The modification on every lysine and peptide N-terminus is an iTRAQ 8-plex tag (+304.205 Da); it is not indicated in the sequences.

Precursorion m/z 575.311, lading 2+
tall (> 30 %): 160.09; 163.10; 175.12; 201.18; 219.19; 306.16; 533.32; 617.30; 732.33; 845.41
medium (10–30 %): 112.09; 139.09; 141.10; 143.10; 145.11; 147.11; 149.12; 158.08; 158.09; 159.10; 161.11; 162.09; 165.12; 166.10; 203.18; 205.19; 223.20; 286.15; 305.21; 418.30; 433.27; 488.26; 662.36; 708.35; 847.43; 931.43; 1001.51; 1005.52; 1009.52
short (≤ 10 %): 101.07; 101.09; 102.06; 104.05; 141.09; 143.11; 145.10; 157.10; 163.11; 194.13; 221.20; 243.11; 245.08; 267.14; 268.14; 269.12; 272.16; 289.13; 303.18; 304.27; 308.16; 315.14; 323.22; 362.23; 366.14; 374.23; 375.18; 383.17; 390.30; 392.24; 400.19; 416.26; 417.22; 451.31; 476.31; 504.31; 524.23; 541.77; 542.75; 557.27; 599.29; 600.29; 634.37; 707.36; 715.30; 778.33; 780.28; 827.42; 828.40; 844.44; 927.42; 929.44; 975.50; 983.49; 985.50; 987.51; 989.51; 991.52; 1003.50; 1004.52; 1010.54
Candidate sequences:
#1 IDEANQR	high, 99%
Mods: only the fixed ones | Elemental formula: C40[13C]7H80N15[15N]O17 | Bonds covered: 6 of 6 | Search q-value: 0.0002
Fragment assignments: 101.07: imm. Q, 102.06: imm. E, 112.09: imm. R-NH3, 158.09: y(1)-NH3, 175.12: y(1), 286.15: y(2)-NH3, 303.18: y(2), 305.21: intact tag, 390.30: a(1), 400.19: y(3)-NH3, 417.22: y(3), 418.30: b(1), 488.26: y(4), 533.32: b(2), 599.29: y(5)-H2O, 617.30: y(5), 634.37: a(3), 662.36: b(3), 715.30: y(6)-NH3, 732.33: y(6), 847.43: b(5), 975.50: b(6)

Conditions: The sample comes from Acanthochromis polyacanthus. The sample: material: whole brain; time: juvenile, 5 weeks old; extract: protein, tryptic peptides, SCX fractionated; mixed channels: control and elevated CO2 (short-term, long-term, inter-generational) for sensitive and tolerant parental phenotypes. Digest: trypsin. Run on Q Exactive HF.